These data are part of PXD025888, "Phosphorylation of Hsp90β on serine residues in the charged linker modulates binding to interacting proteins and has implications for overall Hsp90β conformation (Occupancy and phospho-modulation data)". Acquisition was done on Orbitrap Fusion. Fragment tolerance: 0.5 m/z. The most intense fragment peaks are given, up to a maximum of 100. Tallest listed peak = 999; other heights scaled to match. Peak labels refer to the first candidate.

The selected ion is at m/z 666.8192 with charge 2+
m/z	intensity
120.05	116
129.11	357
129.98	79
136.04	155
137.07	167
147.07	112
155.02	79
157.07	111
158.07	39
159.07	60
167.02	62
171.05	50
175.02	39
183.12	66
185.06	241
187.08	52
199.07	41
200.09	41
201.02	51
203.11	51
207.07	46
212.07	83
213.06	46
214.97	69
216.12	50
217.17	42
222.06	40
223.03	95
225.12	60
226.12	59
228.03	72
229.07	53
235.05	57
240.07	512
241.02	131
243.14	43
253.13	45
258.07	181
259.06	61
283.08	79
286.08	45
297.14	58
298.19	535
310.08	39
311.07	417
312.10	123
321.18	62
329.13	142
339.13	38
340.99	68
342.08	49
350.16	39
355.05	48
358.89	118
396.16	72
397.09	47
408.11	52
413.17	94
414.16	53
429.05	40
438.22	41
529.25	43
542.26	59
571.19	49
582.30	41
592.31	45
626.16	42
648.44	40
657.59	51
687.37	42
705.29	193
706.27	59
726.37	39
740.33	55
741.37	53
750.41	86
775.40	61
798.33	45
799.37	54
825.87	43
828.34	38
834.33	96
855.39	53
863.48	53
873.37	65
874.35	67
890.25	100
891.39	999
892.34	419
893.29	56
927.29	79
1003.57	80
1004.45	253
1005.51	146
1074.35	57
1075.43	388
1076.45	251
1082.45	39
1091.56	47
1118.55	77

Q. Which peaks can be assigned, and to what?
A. 136.04 -> immonium Y, 185.06 -> y1, 240.07 -> b2-H2O, 258.07 -> b2, 298.19 -> y2, 311.07 -> b3-H2O, 329.13 -> b3, 396.16 -> y3-NH3, 413.17 -> y3, 542.26 -> y4, 687.37 -> y5-H2O, 705.29 -> y5, 706.27 -> y5 isotope, 834.33 -> y6, 873.37 -> y7-H2O, 874.35 -> y7-NH3, 891.39 -> y7, 892.34 -> y7 isotope, 1004.45 -> y8, 1005.51 -> y8 isotope, 1075.43 -> y9, 1076.45 -> y9 isotope

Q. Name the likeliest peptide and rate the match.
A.
  EQAIGEYEDLR(+10.01), 99%

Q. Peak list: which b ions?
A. b2 and b3.